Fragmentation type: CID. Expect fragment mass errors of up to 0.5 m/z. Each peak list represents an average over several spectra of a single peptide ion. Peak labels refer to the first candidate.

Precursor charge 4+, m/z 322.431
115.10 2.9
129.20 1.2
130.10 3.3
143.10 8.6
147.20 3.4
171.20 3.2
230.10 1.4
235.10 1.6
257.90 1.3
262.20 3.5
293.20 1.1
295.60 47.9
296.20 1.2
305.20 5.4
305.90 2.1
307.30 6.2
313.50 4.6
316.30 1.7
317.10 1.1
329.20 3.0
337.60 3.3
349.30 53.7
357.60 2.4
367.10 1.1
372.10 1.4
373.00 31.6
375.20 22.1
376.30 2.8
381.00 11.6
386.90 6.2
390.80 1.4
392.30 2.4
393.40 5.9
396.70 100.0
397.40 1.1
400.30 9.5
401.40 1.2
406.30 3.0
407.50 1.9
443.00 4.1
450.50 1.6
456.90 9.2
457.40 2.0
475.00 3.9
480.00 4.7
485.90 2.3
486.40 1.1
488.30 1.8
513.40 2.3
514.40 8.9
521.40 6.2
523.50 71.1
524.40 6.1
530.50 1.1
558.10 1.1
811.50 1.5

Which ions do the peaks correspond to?
  147.20 y1 +K
  262.20 y2 +D
  375.20 y3 +L
  406.30 y6^2+ +HWL
  475.00 y7^2+ +H
  523.50 y8^2+ +P
  349.30 y8^3+
  373.00 y9^3+ +A
  396.70 y10^3+ +A
  171.20 b2 +VA
  307.30 b6^2+
  400.30 b7^2+ +W
  456.90 b8^2+ +L
  513.40 b9^2+ +L
  381.00 b10^3+ +D
  130.10 y1-17
  514.40 y8-18^2+
  143.10 a2
  376.30 y3 M+1

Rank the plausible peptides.
- VAAPHHWLLDK: near certain

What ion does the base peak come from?
m/z 396.70 corresponds to y10^3+, i.e. the last 10 residues (AAPHHWLLDK), charge 3+.